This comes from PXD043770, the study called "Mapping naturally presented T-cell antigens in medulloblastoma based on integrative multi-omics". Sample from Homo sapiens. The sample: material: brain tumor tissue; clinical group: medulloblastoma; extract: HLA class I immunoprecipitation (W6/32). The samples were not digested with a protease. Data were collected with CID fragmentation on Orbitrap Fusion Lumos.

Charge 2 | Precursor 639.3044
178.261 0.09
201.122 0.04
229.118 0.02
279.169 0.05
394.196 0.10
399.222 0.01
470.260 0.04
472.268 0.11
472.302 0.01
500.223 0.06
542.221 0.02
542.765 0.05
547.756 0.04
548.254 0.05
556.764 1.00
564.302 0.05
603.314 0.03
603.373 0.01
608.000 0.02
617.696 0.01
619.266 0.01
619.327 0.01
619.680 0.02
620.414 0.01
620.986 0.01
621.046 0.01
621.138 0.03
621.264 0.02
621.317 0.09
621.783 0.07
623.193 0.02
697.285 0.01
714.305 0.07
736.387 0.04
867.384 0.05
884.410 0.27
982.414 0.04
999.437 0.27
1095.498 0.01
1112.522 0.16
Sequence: NPESNTAGLDIF, probability 0.90
Chemical formula: C55H84N14O21 | Backbone bonds with an ion: 5 of 11 | Species: Homo sapiens | Precursor neutral mass: 1276.594 Da | Order not fixed by the main ion series: N1-N5, T6-A7, G8-L9
Peaks accounted for:
999.437: b10
884.410: b9
1112.522: b11
394.196: y3
714.305: b7
564.302: y5
867.384: b9-NH3
279.169: y2
736.387: y7
982.414: b10-NH3
542.221: b5
697.285: b7-NH3
399.222: int. GLDI
1095.498: b11-NH3